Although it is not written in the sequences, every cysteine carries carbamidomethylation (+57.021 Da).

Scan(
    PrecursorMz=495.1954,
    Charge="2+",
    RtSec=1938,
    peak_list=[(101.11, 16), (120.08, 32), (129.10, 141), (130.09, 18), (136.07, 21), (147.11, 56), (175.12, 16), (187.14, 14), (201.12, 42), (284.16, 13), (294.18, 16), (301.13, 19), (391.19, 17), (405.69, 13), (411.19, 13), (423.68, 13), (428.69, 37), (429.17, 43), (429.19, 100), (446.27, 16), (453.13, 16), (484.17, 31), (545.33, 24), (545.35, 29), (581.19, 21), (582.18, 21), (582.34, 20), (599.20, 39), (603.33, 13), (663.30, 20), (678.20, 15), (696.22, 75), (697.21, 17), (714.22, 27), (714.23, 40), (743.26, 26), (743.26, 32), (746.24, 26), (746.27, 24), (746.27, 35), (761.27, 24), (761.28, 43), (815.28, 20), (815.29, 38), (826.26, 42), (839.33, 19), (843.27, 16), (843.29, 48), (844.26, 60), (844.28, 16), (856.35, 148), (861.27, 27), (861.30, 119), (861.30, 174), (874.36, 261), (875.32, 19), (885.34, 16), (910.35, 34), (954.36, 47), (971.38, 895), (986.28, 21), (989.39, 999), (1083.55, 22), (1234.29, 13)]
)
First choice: DLGEENFK with a calcium ion in place of two protons (+37.947 Da) (unlocalised) [high]
Annotation:
y7 874.36
y7-H2O 856.35
y1-H2O 129.10
b6 696.22
y1 147.11
b7 843.29
y6 761.28
y7-NH3++ 429.17
a2 201.12
b7-NH3 826.26
a7 815.29
b5 582.18
y1-NH3 130.09
imm K 101.11
y2 294.18
b4 453.13
b6-H2O 678.20

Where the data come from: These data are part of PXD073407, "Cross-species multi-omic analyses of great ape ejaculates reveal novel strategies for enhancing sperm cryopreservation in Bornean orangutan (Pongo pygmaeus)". Species in the dataset: Pan troglodytes and Pongo pygmaeus. Experimental condition: material: seminal plasma. Protease used: trypsin. Recorded on Orbitrap Fusion.